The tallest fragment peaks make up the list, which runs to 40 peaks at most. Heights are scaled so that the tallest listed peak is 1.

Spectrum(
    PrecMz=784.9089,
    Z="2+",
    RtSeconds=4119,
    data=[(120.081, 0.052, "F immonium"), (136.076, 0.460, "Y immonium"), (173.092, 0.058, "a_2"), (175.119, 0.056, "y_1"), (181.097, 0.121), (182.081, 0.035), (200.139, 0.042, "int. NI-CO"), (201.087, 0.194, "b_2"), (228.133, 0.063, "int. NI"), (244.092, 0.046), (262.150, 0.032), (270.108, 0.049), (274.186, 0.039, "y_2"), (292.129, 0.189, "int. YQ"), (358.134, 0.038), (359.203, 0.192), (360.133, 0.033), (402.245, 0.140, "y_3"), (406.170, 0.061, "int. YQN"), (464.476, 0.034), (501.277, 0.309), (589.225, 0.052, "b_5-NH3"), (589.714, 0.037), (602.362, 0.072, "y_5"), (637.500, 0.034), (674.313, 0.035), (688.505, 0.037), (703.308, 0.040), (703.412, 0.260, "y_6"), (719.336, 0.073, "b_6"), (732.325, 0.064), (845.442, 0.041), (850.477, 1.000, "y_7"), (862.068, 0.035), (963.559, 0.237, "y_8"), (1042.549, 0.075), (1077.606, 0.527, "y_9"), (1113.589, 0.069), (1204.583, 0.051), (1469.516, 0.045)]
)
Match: AEYQNIFTTVQVR (confidence 99%)
Modifications: none | Calculated monoisotopic mass: 1567.7995 Da | Error: +2.4 ppm | Intensity explained: 71% | Protein: Reaction center protein M chain (THSYN_31130, A0A2K8UIS0) | Protein's organism: Candidatus Thiodictyon | Precursor neutral mass: 1567.803 Da | Order not shown by the fragments: A1-E2, Y3-Q4, T9-V10

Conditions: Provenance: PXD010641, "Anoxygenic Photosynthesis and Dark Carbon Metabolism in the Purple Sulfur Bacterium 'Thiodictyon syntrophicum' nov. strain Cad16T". Organism of origin: Candidatus Thiodictyon syntrophicum str. Cad16. Sample details: strain: Cad16T; genome: GCA_002813775.1; material: cells from in situ dialysis bag culture; medium: autotrophic Pfennig's medium II; setting: Lake Cadagno chemocline, in situ. The proteins had been digested by trypsin. Instrument: Q Exactive (fragmentation by HCD).